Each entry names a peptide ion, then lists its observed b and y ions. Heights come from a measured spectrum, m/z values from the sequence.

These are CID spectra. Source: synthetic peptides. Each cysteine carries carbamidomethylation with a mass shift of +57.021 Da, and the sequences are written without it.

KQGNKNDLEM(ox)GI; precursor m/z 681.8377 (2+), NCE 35
(556.320, 100) = b5 | (1027.517, 79) = b9 |
(785.390, 67) = b7 | (587.780, 59) = b10++ |
(898.474, 52) = b8 | (617.790, 50) = y11++ |
(1106.515, 45) = y10 | (336.159, 41) = y3 |
(616.290, 41) = b11++ | (578.285, 34) = y5 |
(514.262, 32) = b9++ | (465.201, 12) = y4 |
(1234.573, 11) = y11 | (935.450, 11) = y8 |
(807.355, 10) = y7 | (670.363, 8) = b6 |
(428.225, 6) = b4 | (257.161, 6) = b2 |
(525.250, 5) = y9++ | (1049.493, 5) = y9 |
(449.741, 3) = b8++ | (1174.552, 3) = b10 |
(693.312, 3) = y6 | (314.182, 3) = b3 |
(393.199, 2) = b7++ | (468.229, 1) = y8++ |
(335.685, 1) = b6++ | (1231.574, 1) = b11

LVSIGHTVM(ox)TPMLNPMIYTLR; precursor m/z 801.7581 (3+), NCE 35
(893.491, 100) = y7 | (755.891, 91) = b14++ |
(1007.534, 52) = y8 | (698.870, 34) = b13++ |
(552.314, 26) = y4 | (642.328, 24) = b12++ |
(1096.057, 22) = y19++ | (447.249, 21) = y7++ |
(725.383, 21) = y12++ | (1055.555, 20) = b10 |
(674.859, 18) = y11++ | (926.480, 18) = b17++ |
(665.398, 13) = y5 | (1120.618, 11) = y9 |
(954.508, 9) = b9 | (869.938, 9) = b16++ |
(504.271, 9) = y8++ | (528.281, 7) = b10++ |
(389.251, 6) = y3 | (1283.649, 6) = b12 |
(1510.776, 6) = b14 | (796.439, 5) = y6 |
(1058.536, 5) = b19++ | (708.404, 4) = b7 |
(1115.078, 4) = b20++ | (576.808, 4) = b11++ |
(967.488, 4) = y16++ | (288.203, 3) = y2 |
(1251.659, 3) = y10 | (1348.712, 3) = y11 |
(1396.733, 3) = b13 | (413.276, 3) = b4 |
(848.435, 2) = y14++ | (898.959, 2) = y15++ |
(1052.541, 2) = y18++ | (1145.591, 2) = y20++ |
(607.356, 2) = b6 | (470.297, 2) = b5 |
(626.333, 2) = y10++ | (404.240, 1) = b8++ |
(1449.759, 1) = y12 | (300.192, 1) = b3 |
(398.723, 1) = y6++ | (333.203, 1) = y5++ |
(807.472, 1) = b8 | (1152.608, 1) = b11 |
(304.182, 1) = b6++ | (804.418, 1) = b15++

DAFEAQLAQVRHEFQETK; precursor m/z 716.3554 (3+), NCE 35
(807.423, 100) = y13++ | (980.997, 97) = y16++ |
(686.852, 94) = y11++ | (743.394, 61) = y12++ |
(651.333, 31) = y10++ | (652.330, 16) = y5 |
(587.304, 16) = y9++ | (775.362, 11) = b7 |
(537.770, 11) = y8++ | (334.140, 10) = b3 |
(463.182, 10) = b4 | (534.219, 9) = b5 |
(662.278, 8) = b6 | (846.399, 8) = b8 |
(248.160, 7) = y2 | (748.368, 7) = b13++ |
(918.432, 6) = y7 | (683.847, 6) = b12++ |
(974.458, 5) = b9 | (1000.977, 4) = b17++ |
(781.373, 4) = y6 | (821.902, 3) = b14++ |
(615.317, 3) = b11++ | (1073.526, 3) = b10 |
(1074.533, 2) = y8 | (1016.516, 2) = y17++ |
(505.262, 2) = y4 | (391.190, 2) = y6++ |
(1173.601, 1) = y9 | (377.203, 1) = y3 |
(1229.627, 1) = b11 | (1366.686, 1) = b12 |
(253.134, 1) = y4++ | (1372.697, 1) = y11 |
(1485.781, 1) = y12

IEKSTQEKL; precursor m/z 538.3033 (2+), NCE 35
(417.240, 100) = y7++ | (481.761, 84) = y8++ |
(472.756, 84) = b8++ | (833.473, 76) = y7 |
(705.378, 73) = y6 | (816.410, 41) = b7 |
(243.134, 35) = b2 | (687.367, 23) = b6 |
(408.709, 15) = b7++ | (618.346, 15) = y5 |
(371.229, 10) = b3 | (962.515, 10) = y8 |
(260.197, 9) = y2 | (389.239, 9) = y3 |
(944.505, 8) = b8 | (458.261, 8) = b4 |
(517.298, 5) = y4 | (559.309, 4) = b5 |
(259.153, 1) = y4++ | (353.193, 1) = y6++ |
(280.158, 1) = b5++ | (309.676, 1) = y5++

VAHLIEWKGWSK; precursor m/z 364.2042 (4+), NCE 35
(452.247, 100) = y11+++ | (396.214, 8) = y6++ |
(428.568, 5) = y10+++ | (573.819, 5) = y9++ |
(460.735, 4) = y7++ | (517.277, 3) = y8++ |
(517.793, 3) = b9++ | (477.246, 2) = y4 |
(308.172, 2) = b3 | (345.187, 1) = y8+++ |
(345.531, 1) = b9+++ | (421.256, 1) = b4 |
(382.882, 1) = y9+++ | (332.195, 1) = b6++ |
(267.674, 1) = b5++ | (326.524, 1) = b8+++ |
(407.557, 1) = b10+++ | (436.568, 1) = b11+++ |
(234.145, 1) = y2 | (534.340, 1) = b5 |
(489.282, 1) = b8++ | (239.126, 1) = y4++ |
(605.341, 1) = y5 | (663.382, 1) = b6 |
(425.235, 1) = b7++ | (303.174, 1) = y5++ |
(211.132, 1) = b4++ | (171.113, 1) = b2 |
(849.462, 1) = b7 | (307.492, 1) = y7+++ |
(420.224, 1) = y3 | (610.832, 1) = b10++ |
(147.113, 1) = y1 | (210.616, 1) = y3++ |
(791.420, 1) = y6 | (642.348, 1) = y10++ |
(154.589, 1) = b3++ | (264.478, 1) = y6+++ |
(202.452, 1) = y5+++ | (920.462, 1) = y7

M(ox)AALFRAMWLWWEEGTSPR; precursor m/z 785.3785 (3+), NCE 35
(777.408, 100) = b7 | (697.349, 41) = b11++ |
(998.466, 40) = b16++ | (775.358, 38) = y7 |
(961.437, 34) = y8 | (1041.982, 30) = b17++ |
(723.844, 29) = y11++ | (517.273, 28) = y5 |
(604.309, 26) = b10++ | (1033.009, 23) = y16++ |
(646.315, 22) = y6 | (1207.611, 20) = b10 |
(574.262, 17) = y9++ | (947.942, 16) = b15++ |
(854.910, 16) = b13++ | (1090.508, 15) = b18++ |
(547.767, 15) = b9++ | (908.448, 15) = b8 |
(1147.517, 14) = y9 | (359.204, 12) = y3 |
(460.251, 12) = y4 | (1393.691, 10) = b11 |
(1094.527, 9) = b9 | (272.172, 8) = y2 |
(630.804, 8) = y10++ | (481.222, 8) = y8++ |
(550.269, 7) = b5 | (790.389, 5) = b12++ |
(1260.601, 4) = y10 | (389.207, 3) = b7++ |
(259.140, 2) = y5++ | (1104.046, 2) = y18++ |
(290.117, 2) = b3 | (1579.770, 1) = b12 |
(388.183, 1) = y7++

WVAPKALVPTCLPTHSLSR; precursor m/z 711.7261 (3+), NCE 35
(797.426, 100) = y7 | (888.993, 63) = y16++ |
(924.512, 50) = y17++ | (865.529, 33) = b8 |
(634.824, 31) = y11++ | (700.374, 19) = y6 |
(776.419, 18) = y14++ | (1268.642, 18) = y11 |
(399.217, 17) = y7++ | (684.359, 16) = y12++ |
(599.326, 12) = y5 | (286.155, 11) = b2 |
(910.510, 10) = y8 | (462.267, 9) = y4 |
(357.192, 9) = b3 | (612.334, 7) = b11++ |
(1070.541, 7) = y9 | (840.467, 7) = y15++ |
(535.774, 6) = y9++ | (455.759, 6) = y8++ |
(766.461, 6) = b7 | (836.456, 6) = b15++ |
(1336.745, 6) = b12 | (668.876, 5) = b12++ |
(300.167, 5) = y5++ | (974.046, 5) = y18++ |
(936.514, 5) = b17++ | (740.901, 5) = y13++ |
(879.972, 4) = b16++ | (653.377, 4) = b6 |
(980.030, 4) = b18++ | (532.319, 4) = b10++ |
(1223.661, 3) = b11 | (454.245, 3) = b4 |
(582.340, 3) = b5 | (375.235, 3) = y3 |
(1063.630, 3) = b10 | (262.151, 2) = y2 |
(586.298, 2) = y10++ | (1171.589, 2) = y10 |
(962.582, 2) = b9 | (433.268, 2) = b8++ |
(1367.710, 2) = y12 | (350.690, 1) = y6++ |
(1551.831, 1) = y14 | (327.192, 1) = b6++ |
(1480.794, 1) = y13 | (717.402, 1) = b13++ |
(1534.845, 1) = b14

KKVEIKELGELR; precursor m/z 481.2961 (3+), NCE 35
(657.393, 100) = y11++ | (593.346, 51) = y10++ |
(716.394, 37) = y6 | (288.203, 37) = y2 |
(587.351, 30) = y5 | (474.267, 30) = y4 |
(417.246, 15) = y3 | (577.843, 14) = b10++ |
(422.748, 13) = y7++ | (428.269, 13) = b7++ |
(598.392, 11) = b5 | (363.747, 8) = b6++ |
(726.487, 7) = b6 | (175.119, 5) = y1 |
(257.197, 3) = b2 | (543.811, 3) = y9++ |
(844.489, 3) = y7 | (485.308, 2) = b4 |
(513.321, 2) = b9++ | (634.385, 2) = b11++ |
(356.266, 2) = b3 | (358.701, 2) = y6++ |
(294.179, 1) = y5++ | (243.158, 1) = b4++ |
(957.573, 1) = y8 | (855.530, 1) = b7 |
(484.811, 1) = b8++ | (1086.615, 1) = y9 |
(479.290, 1) = y8++ | (299.700, 1) = b5++ |
(237.637, 1) = y4++ | (209.126, 1) = y3++ |
(1185.684, 1) = y10 | (968.614, 1) = b8 |
(1025.635, 1) = b9

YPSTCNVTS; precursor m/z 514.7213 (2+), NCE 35
(822.345, 100) = b7 | (923.393, 56) = b8 |
(207.098, 31) = y2 | (609.234, 6) = b5 |
(723.277, 6) = b6 | (420.209, 5) = y4 |
(449.203, 3) = b4 | (306.166, 3) = y3 |
(681.287, 2) = y6 | (348.155, 1) = b3 |
(865.372, 1) = y8 | (580.240, 1) = y5 |
(261.123, 1) = b2

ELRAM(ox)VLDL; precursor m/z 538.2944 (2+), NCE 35
(472.747, 100) = b8++ | (829.460, 69) = b7 |
(247.129, 51) = y2 | (716.376, 24) = b6 |
(944.487, 16) = b8 | (415.234, 15) = b7++ |
(360.213, 13) = y3 | (459.281, 11) = y4 |
(617.308, 11) = b5 | (399.235, 4) = b3 |
(358.692, 4) = b6++ | (833.455, 3) = y7 |
(677.354, 3) = y6 | (470.272, 2) = b4 |
(606.317, 1) = y5 | (473.773, 1) = y8++ |
(243.134, 1) = b2 | (946.539, 1) = y8 |
(309.157, 1) = b5++ | (417.231, 1) = y7++

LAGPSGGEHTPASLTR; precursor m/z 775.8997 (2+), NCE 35
(683.839, 100) = y14++ | (644.373, 54) = y6 |
(907.427, 29) = b10 | (882.479, 22) = y8 |
(745.420, 21) = y7 | (655.328, 17) = y13++ |
(806.379, 11) = b9 | (1125.565, 9) = y11 |
(1068.543, 8) = y10 | (1011.522, 5) = y9 |
(669.320, 5) = b8 | (476.283, 4) = y4 |
(563.286, 3) = y11++ | (1212.597, 3) = y12 |
(1075.517, 2) = b12 | (606.802, 2) = y12++ |
(389.251, 2) = y3 | (1275.633, 2) = b14 |
(1376.680, 2) = b15 | (1366.671, 2) = y14 |
(547.320, 2) = y5 | (1162.549, 1) = b13 |
(276.167, 1) = y2 | (483.256, 1) = b6 |
(1309.650, 1) = y13 | (538.262, 1) = b12++ |
(540.278, 1) = b7 | (534.775, 1) = y10++ |
(638.320, 1) = b14++ | (426.235, 1) = b5 |
(1004.480, 1) = b11 | (441.743, 1) = y8++ |
(242.150, 1) = b3 | (502.743, 1) = b11++ |
(581.778, 1) = b13++ | (506.265, 1) = y9++ |
(339.203, 1) = b4 | (454.217, 1) = b10++

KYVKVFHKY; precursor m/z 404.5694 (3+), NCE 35
(542.303, 100) = y8++ | (515.813, 50) = b8++ |
(460.771, 42) = y7++ | (451.766, 40) = b7++ |
(383.237, 31) = b6++ | (347.190, 29) = y5++ |
(182.081, 27) = y1 | (310.176, 17) = y2 |
(594.303, 15) = y4 | (447.235, 14) = y3 |
(297.655, 11) = y4++ | (519.329, 10) = b4 |
(292.166, 8) = b2 | (391.234, 7) = b3 |
(693.372, 6) = y5 | (411.237, 5) = y6++ |
(902.525, 4) = b7 | (821.467, 3) = y6 |
(618.397, 2) = b5 | (224.121, 2) = y3++ |
(920.535, 1) = y7 | (260.168, 1) = b4++ |
(196.121, 1) = b3++ | (765.466, 1) = b6